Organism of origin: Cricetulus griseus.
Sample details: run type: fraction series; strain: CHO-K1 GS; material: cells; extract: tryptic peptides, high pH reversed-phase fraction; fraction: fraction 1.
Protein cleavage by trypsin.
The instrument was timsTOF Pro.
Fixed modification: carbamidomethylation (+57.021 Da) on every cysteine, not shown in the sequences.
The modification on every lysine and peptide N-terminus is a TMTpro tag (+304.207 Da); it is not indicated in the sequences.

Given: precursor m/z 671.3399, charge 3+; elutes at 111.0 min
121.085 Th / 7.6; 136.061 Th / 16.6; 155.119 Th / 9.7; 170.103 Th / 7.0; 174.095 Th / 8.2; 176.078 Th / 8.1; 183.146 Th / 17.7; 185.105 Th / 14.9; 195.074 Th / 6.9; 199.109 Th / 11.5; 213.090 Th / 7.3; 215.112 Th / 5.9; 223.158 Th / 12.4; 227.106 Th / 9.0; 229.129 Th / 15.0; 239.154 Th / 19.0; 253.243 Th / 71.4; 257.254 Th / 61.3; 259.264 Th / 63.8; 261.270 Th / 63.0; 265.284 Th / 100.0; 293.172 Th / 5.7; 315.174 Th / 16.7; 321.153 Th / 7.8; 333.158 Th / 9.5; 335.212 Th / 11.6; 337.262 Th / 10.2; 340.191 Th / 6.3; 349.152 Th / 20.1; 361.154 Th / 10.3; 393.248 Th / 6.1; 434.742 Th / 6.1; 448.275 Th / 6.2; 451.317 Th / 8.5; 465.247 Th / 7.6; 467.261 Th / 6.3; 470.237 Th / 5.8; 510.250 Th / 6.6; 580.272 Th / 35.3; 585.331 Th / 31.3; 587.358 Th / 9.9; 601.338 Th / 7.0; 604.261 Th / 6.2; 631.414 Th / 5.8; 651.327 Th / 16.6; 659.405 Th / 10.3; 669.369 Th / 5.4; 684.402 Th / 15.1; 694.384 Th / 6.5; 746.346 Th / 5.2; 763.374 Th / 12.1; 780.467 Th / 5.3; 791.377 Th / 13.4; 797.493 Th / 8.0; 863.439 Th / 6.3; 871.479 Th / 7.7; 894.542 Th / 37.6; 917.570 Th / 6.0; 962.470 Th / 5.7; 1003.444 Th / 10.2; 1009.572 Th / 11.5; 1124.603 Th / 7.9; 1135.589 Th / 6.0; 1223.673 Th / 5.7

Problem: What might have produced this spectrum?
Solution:
- CDPNPDDPLVPEIAR, 99%

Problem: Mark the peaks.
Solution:
894.542 → y8
580.272 → b2
585.331 → y5
684.402 → y6
229.129 → y2-NH3
791.377 → b4
763.374 → a4
1009.572 → y9
1003.444 → b6
797.493 → y7
1124.603 → y10
465.247 → b1
293.172 → y5²⁺
780.467 → y7-NH3

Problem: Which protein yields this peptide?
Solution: E2 ubiquitin-conjugating enzyme (H671_1g2193, A0A061IK13), residues 140 to 154; it is shared, with other genes numbering 3.

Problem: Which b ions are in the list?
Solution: b1, b2, b4 and b6.